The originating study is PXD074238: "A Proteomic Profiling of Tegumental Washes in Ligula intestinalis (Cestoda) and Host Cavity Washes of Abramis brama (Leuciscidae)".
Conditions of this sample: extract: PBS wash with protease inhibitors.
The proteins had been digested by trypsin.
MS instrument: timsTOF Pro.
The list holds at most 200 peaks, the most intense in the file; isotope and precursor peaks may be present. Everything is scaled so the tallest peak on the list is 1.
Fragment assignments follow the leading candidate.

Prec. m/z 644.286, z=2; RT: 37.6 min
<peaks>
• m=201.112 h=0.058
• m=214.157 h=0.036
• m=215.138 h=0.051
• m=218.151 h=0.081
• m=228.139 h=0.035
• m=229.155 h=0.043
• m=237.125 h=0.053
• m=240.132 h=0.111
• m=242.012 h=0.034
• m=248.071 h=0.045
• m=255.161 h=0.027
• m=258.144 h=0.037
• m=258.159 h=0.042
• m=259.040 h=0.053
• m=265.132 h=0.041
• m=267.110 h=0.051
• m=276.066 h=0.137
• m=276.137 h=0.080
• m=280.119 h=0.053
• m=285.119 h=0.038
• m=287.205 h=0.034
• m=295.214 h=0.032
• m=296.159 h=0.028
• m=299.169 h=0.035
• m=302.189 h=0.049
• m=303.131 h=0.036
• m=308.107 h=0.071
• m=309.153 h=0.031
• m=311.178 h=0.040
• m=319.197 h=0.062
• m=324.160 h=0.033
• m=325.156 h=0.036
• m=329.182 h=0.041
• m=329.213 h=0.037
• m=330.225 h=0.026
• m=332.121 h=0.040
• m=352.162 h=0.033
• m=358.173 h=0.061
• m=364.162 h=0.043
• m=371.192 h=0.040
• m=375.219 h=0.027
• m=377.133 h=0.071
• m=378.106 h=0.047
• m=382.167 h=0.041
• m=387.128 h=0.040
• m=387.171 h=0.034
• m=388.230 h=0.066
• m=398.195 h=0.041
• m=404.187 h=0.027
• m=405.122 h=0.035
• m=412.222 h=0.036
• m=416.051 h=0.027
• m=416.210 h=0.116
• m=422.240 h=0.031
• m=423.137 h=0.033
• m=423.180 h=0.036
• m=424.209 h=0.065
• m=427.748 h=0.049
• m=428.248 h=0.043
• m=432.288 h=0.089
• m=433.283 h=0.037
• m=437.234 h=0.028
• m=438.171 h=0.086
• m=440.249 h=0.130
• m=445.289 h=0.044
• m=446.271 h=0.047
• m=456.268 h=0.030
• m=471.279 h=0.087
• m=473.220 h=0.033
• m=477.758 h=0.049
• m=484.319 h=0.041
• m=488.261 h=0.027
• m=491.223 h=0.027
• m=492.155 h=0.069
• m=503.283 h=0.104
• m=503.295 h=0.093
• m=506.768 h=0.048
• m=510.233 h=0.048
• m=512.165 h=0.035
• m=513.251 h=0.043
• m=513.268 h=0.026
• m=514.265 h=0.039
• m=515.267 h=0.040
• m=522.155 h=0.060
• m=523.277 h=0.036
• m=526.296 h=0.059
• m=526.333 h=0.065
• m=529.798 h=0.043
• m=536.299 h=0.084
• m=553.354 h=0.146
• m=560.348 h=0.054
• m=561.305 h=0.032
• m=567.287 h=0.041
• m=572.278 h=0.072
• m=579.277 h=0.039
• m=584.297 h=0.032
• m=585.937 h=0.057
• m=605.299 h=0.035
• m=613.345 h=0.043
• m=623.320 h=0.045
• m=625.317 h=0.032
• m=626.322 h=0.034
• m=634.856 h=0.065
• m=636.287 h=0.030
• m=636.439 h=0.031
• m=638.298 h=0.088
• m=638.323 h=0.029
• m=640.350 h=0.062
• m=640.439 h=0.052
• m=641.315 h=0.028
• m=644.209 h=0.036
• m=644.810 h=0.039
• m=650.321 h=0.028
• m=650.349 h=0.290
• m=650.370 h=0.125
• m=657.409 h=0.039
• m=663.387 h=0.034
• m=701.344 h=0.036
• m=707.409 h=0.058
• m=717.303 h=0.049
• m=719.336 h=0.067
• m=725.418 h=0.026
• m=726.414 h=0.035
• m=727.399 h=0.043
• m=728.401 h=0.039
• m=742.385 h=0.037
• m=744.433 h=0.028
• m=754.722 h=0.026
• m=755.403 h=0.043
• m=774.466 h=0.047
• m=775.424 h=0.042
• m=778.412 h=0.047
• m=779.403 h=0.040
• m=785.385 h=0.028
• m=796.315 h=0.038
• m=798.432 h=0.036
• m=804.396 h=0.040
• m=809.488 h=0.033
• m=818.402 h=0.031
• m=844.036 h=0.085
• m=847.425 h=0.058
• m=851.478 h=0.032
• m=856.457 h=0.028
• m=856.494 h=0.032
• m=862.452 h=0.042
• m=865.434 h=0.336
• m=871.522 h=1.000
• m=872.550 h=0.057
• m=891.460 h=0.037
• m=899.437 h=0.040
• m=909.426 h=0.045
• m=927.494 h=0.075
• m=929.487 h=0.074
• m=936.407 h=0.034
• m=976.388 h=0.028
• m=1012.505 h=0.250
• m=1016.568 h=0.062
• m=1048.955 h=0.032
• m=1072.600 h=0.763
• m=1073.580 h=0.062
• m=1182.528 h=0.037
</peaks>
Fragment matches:
m/z 375.219: y3
m/z 503.283: y5
m/z 650.349: y6
m/z 778.412: y7
m/z 865.434: y8
m/z 1012.505: y9
m/z 506.768: y9(2+)
m/z 276.066: b2
m/z 423.137: b3
m/z 258.144: y2-H2O
m/z 428.248: y4-H2O
m/z 847.425: y8-H2O
m/z 405.122: b3-H2O
m/z 492.155: b4-H2O
m/z 248.071: a2
Candidates, best first: {"DC[+57.0215]FSQFGAVEK": "high, 99%"}
Modifications: carbamidomethylation on C2
Molecular formula: C56H82N14O19S
Explained intensity: 15%
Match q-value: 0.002
Measured neutral mass: 1286.557 Da
Order not shown by the fragments: D1-C2, G7-A8, V9-K11